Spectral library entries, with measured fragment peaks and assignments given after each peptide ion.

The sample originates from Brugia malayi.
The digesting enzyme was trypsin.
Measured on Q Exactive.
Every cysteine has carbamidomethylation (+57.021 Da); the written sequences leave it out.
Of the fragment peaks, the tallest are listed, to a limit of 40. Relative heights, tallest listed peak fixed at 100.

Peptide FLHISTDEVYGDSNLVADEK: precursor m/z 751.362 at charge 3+
```text
ion at 101.071, 5.6
ion at 102.055, 12.7 <immonium E>
ion at 110.071, 32.4 <immonium H>
ion at 119.049, 9.0
ion at 120.081, 17.1 <immonium F>
ion at 129.102, 14.0 <y(1)-H2O>
ion at 130.086, 4.8 <y(1)-NH3>
ion at 136.075, 100.0 <immonium Y>
ion at 147.112, 8.1 <y(1)>
ion at 175.118, 8.1
ion at 187.143, 7.0
ion at 193.097, 7.3
ion at 202.082, 6.7 <int(SN)>
ion at 217.133, 6.5
ion at 223.154, 7.6 <int(LH-CO)>
ion at 235.143, 4.5
ion at 245.128, 4.8
ion at 251.149, 10.7 <int(LH)>
ion at 276.155, 13.2 <y(2)>
ion at 336.117, 5.5 <int(YGD)>
ion at 391.181, 8.8 <y(3)>
ion at 398.218, 32.7 <b(3)>
ion at 462.217, 22.4 <y(4)>
ion at 511.300, 12.9 <b(4)>
ion at 521.761, 6.0 <b(9)^2+>
ion at 561.288, 13.3 <y(5)>
ion at 605.779, 10.2 <y(11)^2+>
ion at 643.804, 5.5
ion at 644.304, 10.7
ion at 674.369, 5.0 <y(6)>
ion at 788.410, 8.6 <y(7)>
ion at 796.467, 4.2
ion at 814.404, 8.9 <b(7)>
ion at 830.365, 4.6
ion at 943.449, 29.9 <b(8)>
ion at 990.470, 7.3 <y(9)>
ion at 1030.461, 4.3 <y(10)-NH3>
ion at 1042.517, 27.9 <b(9)>
ion at 1047.492, 24.5 <y(10)>
ion at 1210.555, 15.6 <y(11)>
```
How sure: 0.99

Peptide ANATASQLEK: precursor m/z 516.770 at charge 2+
```text
ion at 101.071, 21.2 <immonium Q>
ion at 102.055, 16.2 <immonium E>
ion at 127.087, 12.5
ion at 129.102, 23.2 <y(1)-H2O>
ion at 130.087, 17.7 <y(1)-NH3>
ion at 141.066, 50.0
ion at 141.204, 10.2
ion at 145.097, 10.7 <int(AT-CO)>
ion at 147.113, 35.6 <y(1)>
ion at 155.082, 17.5 <int(AT-H2O)>
ion at 158.093, 26.6 <a(2)>
ion at 169.061, 46.2 <b(2)-NH3>
ion at 173.092, 25.3 <int(AT)>
ion at 186.087, 100.0 <b(2)>
ion at 187.144, 16.5
ion at 212.103, 15.3
ion at 215.139, 14.6
ion at 216.098, 19.3 <int(SQ)>
ion at 240.098, 13.6 <b(3)-NH3>
ion at 242.113, 14.4
ion at 257.124, 38.1 <b(3)>
ion at 258.145, 21.2 <y(2)-H2O>
ion at 260.196, 10.3
ion at 269.124, 10.8 <int(NAT-H2O)>
ion at 276.155, 19.3 <y(2)>
ion at 287.135, 21.7 <int(NAT)>
ion at 313.151, 29.2
ion at 323.135, 22.2
ion at 341.146, 13.9 <b(4)-NH3>
ion at 389.239, 17.4 <y(3)>
ion at 507.266, 11.3
ion at 507.766, 51.6 <precursor-H2O^2+>
ion at 604.329, 29.4 <y(5)>
ion at 675.365, 85.9 <y(6)>
ion at 741.361, 11.6
ion at 776.416, 65.3 <y(7)>
ion at 817.408, 10.7
ion at 847.453, 56.6 <y(8)>
ion at 918.454, 11.1
ion at 919.452, 11.5
```
How sure: 0.99

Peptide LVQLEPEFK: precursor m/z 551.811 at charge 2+
```text
ion at 101.071, 34.8 <immonium Q>
ion at 102.055, 30.2 <immonium E>
ion at 117.102, 8.1
ion at 120.081, 23.7 <immonium F>
ion at 129.066, 7.5
ion at 129.102, 34.9 <y(1)-H2O>
ion at 130.086, 17.0 <y(1)-NH3>
ion at 136.075, 7.0
ion at 147.113, 29.7 <y(1)>
ion at 181.097, 7.0
ion at 185.165, 100.0 <a(2)>
ion at 196.144, 12.7
ion at 197.128, 26.3
ion at 199.107, 24.7 <int(EP-CO)>
ion at 201.123, 7.6
ion at 209.092, 9.7 <int(EP-H2O)>
ion at 213.159, 30.6 <b(2)>
ion at 214.154, 12.8
ion at 215.139, 6.9
ion at 225.123, 10.4
ion at 227.102, 44.7 <int(EP)>
ion at 228.134, 12.9 <int(VQ)>
ion at 276.170, 7.6 <y(2)-H2O>
ion at 294.181, 51.4 <y(2)>
ion at 338.134, 9.1
ion at 341.218, 20.2 <b(3)>
ion at 353.181, 8.6 <int(QLE-H2O)>
ion at 371.192, 7.8 <int(QLE)>
ion at 374.170, 13.4 <int(PEF)>
ion at 405.211, 9.4 <y(3)-H2O>
ion at 423.224, 6.8 <y(3)>
ion at 436.728, 36.0 <y(7)-H2O^2+>
ion at 445.733, 17.2 <y(7)^2+>
ion at 520.276, 67.1 <y(4)>
ion at 631.307, 12.1 <y(5)-H2O>
ion at 649.318, 16.5 <y(5)>
ion at 762.402, 30.6 <y(6)>
ion at 872.448, 7.1 <y(7)-H2O>
ion at 873.435, 19.9 <y(7)-NH3>
ion at 890.460, 45.4 <y(7)>
```
How sure: 0.99

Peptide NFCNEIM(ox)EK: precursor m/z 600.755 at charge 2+
```text
ion at 102.055, 8.5 <immonium E>
ion at 110.071, 6.4
ion at 120.080, 100.0 <immonium F>
ion at 129.065, 7.0
ion at 129.102, 30.1 <y(1)-H2O>
ion at 130.065, 19.9
ion at 130.086, 10.1 <y(1)-NH3>
ion at 133.042, 21.0 <immonium C(cam)>
ion at 136.075, 8.6
ion at 143.117, 6.9
ion at 147.112, 18.5 <y(1)>
ion at 165.101, 10.6
ion at 175.085, 14.2
ion at 175.118, 15.0
ion at 177.101, 9.2
ion at 185.055, 6.9
ion at 201.122, 6.6
ion at 205.096, 6.7
ion at 207.111, 11.5
ion at 215.138, 12.8
ion at 217.096, 19.9
ion at 230.059, 7.0
ion at 234.122, 65.8 <a(2)>
ion at 244.092, 10.4 <int(NE)>
ion at 258.143, 8.3 <y(2)-H2O>
ion at 262.117, 15.9 <b(2)>
ion at 275.079, 10.1 <int(CN)>
ion at 276.064, 6.5
ion at 276.154, 7.6 <y(2)>
ion at 359.190, 9.0 <y(3)-CH4SO>
ion at 404.122, 14.7 <int(CNE)>
ion at 422.147, 6.8 <b(3)>
ion at 423.190, 15.9 <y(3)>
ion at 536.269, 13.7 <y(4)>
ion at 665.315, 6.9 <y(5)>
ion at 779.355, 10.9 <y(6)>
ion at 826.343, 7.2
ion at 875.381, 12.6
ion at 939.383, 26.4 <y(7)>
ion at 1096.433, 10.9
```
How sure: 0.99

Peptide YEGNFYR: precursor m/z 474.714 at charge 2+
```text
ion at 101.071, 5.1
ion at 102.055, 6.3 <immonium E>
ion at 112.087, 3.6 <immonium R-NH3>
ion at 113.071, 5.5
ion at 116.071, 3.7
ion at 119.049, 9.3
ion at 120.081, 13.0 <immonium F>
ion at 129.066, 3.3
ion at 129.102, 8.8
ion at 130.086, 4.7
ion at 131.082, 8.5
ion at 136.076, 100.0 <immonium Y>
ion at 147.044, 4.2
ion at 147.113, 5.6
ion at 158.092, 4.4 <y(1)-NH3>
ion at 159.076, 5.3
ion at 172.071, 2.8 <int(GN)>
ion at 173.128, 3.2
ion at 175.119, 15.3 <y(1)>
ion at 183.077, 3.0
ion at 187.144, 14.7
ion at 201.123, 6.3
ion at 202.086, 4.8
ion at 206.092, 2.9
ion at 212.102, 8.5
ion at 215.139, 7.3
ion at 244.165, 6.9
ion at 260.196, 3.5
ion at 265.118, 24.1 <a(2)>
ion at 283.102, 3.3
ion at 293.113, 12.7 <b(2)>
ion at 321.155, 3.8 <y(2)-NH3>
ion at 338.182, 8.2 <y(2)>
ion at 420.220, 5.0
ion at 637.329, 3.7
ion at 656.314, 40.6 <y(5)>
ion at 690.378, 2.8
ion at 733.352, 4.1
ion at 767.344, 3.6 <y(6)-H2O>
ion at 785.356, 19.3 <y(6)>
```
How sure: 0.98